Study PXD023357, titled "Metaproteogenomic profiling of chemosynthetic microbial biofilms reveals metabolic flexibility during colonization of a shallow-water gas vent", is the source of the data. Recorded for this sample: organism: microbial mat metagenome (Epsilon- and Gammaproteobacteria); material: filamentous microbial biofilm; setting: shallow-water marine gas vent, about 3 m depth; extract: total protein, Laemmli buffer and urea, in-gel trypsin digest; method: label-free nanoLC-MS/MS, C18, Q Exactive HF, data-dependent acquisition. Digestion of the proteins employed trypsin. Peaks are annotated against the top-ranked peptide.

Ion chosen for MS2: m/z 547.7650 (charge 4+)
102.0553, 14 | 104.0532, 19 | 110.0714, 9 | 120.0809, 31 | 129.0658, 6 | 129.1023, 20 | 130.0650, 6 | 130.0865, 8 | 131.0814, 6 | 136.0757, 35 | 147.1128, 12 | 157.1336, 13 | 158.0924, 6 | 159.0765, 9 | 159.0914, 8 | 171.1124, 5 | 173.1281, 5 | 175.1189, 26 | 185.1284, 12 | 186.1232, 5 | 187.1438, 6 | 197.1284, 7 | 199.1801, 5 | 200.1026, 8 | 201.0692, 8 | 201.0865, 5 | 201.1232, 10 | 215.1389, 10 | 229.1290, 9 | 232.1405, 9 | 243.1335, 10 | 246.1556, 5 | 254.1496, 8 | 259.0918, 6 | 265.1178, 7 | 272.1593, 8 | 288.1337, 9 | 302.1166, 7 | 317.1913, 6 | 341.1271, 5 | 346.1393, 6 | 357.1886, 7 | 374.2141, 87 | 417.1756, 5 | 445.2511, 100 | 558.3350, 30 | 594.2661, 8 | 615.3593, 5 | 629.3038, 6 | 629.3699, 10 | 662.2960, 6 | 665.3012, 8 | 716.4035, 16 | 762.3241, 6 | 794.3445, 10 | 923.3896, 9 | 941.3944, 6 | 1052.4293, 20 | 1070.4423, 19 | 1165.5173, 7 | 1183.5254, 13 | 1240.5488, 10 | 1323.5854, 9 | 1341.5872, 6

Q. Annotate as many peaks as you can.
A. 175.1189 is y1, 246.1556 is y2, 317.1913 is y3, 374.2141 is y4, 445.2511 is y5, 558.3350 is y6, 629.3699 is y7, 716.4035 is y8, 941.3944 is b7, 1070.4423 is b8, 1183.5254 is b9, 1240.5488 is b10, 1341.5872 is b11, 158.0924 is y1-NH3, 229.1290 is y2-NH3, 357.1886 is y4-NH3, 594.2661 is b4-H2O, 665.3012 is b5-H2O, 794.3445 is b6-H2O, 923.3896 is b7-H2O, 1052.4293 is b8-H2O, 1165.5173 is b9-H2O, 1323.5854 is b11-H2O, 662.2960 is b11-H2O++, 102.0553 is a1, 265.1178 is a2, 129.0658 is int. AG, 131.0814 is int. GT-CO, 157.1336 is int. AI-CO, 159.0765 is int. GT, 171.1124 is int. LG, 185.1284 is int. AI, 200.1026 is int. AGA, 201.0865 is int. AE, 215.1389 is int. EL-CO, 243.1335 is int. EL, 254.1496 is int. LGT-H2O, 259.0918 is int. EE, 272.1593 is int. LGT, 104.0532 is immonium M, 136.0757 is immonium Y

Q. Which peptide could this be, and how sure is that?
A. EYYRAEEELGTMSAIAGAAR
Certainty: almost certain